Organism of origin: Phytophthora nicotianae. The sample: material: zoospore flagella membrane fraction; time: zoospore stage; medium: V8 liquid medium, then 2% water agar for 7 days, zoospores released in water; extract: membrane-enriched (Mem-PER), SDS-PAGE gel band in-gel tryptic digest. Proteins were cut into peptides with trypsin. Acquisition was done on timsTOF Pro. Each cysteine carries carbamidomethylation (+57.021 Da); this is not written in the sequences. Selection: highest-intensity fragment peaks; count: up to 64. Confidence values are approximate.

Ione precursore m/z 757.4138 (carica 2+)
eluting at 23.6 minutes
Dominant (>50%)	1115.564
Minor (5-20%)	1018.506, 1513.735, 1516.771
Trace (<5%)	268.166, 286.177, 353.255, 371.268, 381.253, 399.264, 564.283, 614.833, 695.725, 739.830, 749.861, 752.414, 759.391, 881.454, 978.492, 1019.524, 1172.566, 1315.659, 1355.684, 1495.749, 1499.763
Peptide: VVSIPPSGNVQNFR
Probability correct: 90%
Close rivals: none close
Elemental formula: C67H108N20O20
Explained intensity: 70%
Bond coverage: 5 of 13
Protein match: Uncharacterized protein (L914_05312, W2JF38)
Position in protein: 209-222
Protein's organism: Phytophthora nicotianae
Measured neutral mass: 1512.813 Da
Stretches of unproven order: P6-V10, Q11-R14
Fragment annotation: y4 = 564.283, y9 = 1018.506, y10 = 1115.564, y11++ = 614.833, y12 = 1315.659, b3 = 286.177, b4 = 399.264, b3-H2O = 268.166, b4-H2O = 381.253, a4 = 371.268